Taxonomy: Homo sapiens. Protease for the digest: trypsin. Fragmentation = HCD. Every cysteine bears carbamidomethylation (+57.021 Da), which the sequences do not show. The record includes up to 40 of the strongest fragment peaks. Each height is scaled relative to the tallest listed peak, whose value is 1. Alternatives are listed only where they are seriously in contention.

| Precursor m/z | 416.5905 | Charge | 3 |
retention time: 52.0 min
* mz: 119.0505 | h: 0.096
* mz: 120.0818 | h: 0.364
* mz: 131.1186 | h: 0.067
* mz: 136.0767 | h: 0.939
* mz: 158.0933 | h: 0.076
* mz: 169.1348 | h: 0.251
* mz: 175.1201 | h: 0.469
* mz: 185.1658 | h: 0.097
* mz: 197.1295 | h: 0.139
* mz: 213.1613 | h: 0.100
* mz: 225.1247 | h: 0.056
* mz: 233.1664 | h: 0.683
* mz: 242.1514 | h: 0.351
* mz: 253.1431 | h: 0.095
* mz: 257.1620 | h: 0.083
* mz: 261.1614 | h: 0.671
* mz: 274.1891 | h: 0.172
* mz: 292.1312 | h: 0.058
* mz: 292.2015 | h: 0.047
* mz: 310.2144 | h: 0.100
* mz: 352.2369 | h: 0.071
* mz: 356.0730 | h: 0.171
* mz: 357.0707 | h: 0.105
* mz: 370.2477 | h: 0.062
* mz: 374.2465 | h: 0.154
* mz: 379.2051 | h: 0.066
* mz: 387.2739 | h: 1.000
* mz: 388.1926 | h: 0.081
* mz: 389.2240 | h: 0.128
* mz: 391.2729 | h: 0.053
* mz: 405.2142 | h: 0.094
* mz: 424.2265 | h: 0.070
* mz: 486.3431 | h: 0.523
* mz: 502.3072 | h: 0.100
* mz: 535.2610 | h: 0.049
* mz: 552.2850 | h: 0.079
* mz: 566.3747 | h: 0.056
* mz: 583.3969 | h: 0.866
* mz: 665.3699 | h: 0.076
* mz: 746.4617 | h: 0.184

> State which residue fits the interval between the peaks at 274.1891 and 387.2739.
The two peaks differ by 113.0848; this matches leucine or isoleucine (L/I), residue mass 113.0841.

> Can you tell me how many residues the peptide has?
10 residues.

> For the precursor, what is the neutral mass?
By the relation M = (m/z − 1.00728) × 3, M is 1246.750 Da.

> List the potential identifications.
LFIQYPVLVR
Conf.: confident, 99%

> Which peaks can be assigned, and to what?
  175.1201 y1
  274.1891 y2
  387.2739 y3
  486.3431 y4
  583.3969 y5
  292.2015 y5^2+
  746.4617 y6
  261.1614 b2
  374.2465 b3
  502.3072 b4
  665.3699 b5
  158.0933 y1-17
  257.1620 y2-17
  370.2477 y3-17
  566.3747 y5-17
  233.1664 a2
  169.1348 internal PV-28
  185.1658 internal VL-28
  197.1295 internal PV
  213.1613 internal VL
  242.1514 internal IQ
  292.1312 internal QY
  310.2144 internal PVL
  389.2240 internal FIQ
  405.2142 internal IQY
  552.2850 internal FIQY
  120.0818 immonium F
  136.0767 immonium Y

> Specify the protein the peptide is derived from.
GATOR1 complex protein DEPDC5 (DEPDC5, O75140), residues 277 to 286.

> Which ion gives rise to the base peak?
Ion: y3. m/z: 387.2739. Corresponds to the last 3 residues (LVR), charge 1+.

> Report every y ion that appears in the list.
y1, y2, y3, y4, y5 and y6.

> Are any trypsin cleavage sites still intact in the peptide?
Zero missed sites.